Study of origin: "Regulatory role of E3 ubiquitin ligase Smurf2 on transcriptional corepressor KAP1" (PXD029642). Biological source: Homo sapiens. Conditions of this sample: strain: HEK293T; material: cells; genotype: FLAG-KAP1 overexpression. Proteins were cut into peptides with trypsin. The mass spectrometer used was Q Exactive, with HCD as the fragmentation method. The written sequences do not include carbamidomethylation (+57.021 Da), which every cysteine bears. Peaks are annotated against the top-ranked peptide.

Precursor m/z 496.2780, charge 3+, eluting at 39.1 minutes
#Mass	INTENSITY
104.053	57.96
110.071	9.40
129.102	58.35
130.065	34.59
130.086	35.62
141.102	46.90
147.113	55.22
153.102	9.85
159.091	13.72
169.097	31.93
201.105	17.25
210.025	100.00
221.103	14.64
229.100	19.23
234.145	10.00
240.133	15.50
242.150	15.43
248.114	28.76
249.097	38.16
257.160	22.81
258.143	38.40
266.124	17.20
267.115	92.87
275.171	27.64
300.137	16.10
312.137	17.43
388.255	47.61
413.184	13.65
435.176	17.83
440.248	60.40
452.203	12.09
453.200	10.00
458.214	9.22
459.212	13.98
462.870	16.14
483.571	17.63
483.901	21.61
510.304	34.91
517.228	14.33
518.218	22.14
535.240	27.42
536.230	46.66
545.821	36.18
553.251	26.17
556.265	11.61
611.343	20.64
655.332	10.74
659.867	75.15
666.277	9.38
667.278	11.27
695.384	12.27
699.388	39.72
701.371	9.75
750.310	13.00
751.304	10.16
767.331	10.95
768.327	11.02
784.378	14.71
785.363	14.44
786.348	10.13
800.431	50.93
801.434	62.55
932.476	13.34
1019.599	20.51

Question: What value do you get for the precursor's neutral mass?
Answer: Evaluating 3 × (m/z − 1.00728) gives 1485.812 Da.

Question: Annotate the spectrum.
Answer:
147.113,y1+ +K
234.145,y2+ +S
1019.599,y10+
510.304,y10++
545.821,y11++ +A
611.343,y12++ +M
659.867,y13++ +P
440.248,y13+++
695.384,y14++ +A
169.097,b2+ +PA
129.102,y1-H2O+
130.086,y1-NH3+
242.150,y5-H2O++
141.102,a2+
300.137,internal-APM
104.053,imm. M

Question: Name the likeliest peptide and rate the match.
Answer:
* PAPMAPPRAPGPLSK (prob. 99%)